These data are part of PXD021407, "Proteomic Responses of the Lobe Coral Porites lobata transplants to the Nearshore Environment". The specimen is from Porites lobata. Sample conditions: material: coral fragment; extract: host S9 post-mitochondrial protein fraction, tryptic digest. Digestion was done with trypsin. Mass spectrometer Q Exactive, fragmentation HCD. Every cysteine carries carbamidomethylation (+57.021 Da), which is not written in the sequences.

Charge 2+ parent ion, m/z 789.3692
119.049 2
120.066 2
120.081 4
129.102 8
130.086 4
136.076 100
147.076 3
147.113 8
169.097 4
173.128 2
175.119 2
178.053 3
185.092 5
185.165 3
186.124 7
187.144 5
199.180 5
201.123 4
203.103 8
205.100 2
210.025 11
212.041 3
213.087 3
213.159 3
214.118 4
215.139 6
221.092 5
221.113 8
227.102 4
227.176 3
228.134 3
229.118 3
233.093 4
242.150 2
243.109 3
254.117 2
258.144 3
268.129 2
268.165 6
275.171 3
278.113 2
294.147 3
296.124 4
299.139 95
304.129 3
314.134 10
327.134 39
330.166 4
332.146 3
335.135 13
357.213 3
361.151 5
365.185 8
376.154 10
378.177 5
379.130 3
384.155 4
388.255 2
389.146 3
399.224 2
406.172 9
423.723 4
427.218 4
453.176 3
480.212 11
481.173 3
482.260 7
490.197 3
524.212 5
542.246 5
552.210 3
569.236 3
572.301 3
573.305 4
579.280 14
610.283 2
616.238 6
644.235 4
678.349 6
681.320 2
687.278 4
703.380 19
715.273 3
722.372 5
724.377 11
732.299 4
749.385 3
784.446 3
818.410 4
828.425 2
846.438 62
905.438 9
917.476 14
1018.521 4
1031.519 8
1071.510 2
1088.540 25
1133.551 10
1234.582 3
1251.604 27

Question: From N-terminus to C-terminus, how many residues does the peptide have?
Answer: Number of residues: 14.

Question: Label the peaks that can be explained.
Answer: 129.102 y1-18; 130.086 y1-17; 136.076 Imm-Y; 147.113 y1; 169.097 int. AP; 221.092 int. YG; 243.109 int. GNA; 268.165 int. PAV; 299.139 a2; 327.134 b2; 335.135 int. YGN; 365.185 y3; 384.155 int. YYG; 406.172 int. YGNA; 423.723 y8(2+); 480.212 y4; 482.260 int. PAVVD; 490.197 b3; 579.280 y5; 644.235 b5-17; 678.349 y6; 715.273 b6-17; 732.299 b6; 749.385 y7; 828.425 y8-18; 846.438 y8; 917.476 y9; 1031.519 y10; 1071.510 y11-17; 1088.540 y11; 1234.582 y12-17; 1251.604 y12

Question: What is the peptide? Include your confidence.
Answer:
1. YYYGNAPAVVDSMK (0.99)

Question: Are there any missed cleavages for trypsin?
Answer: No, none.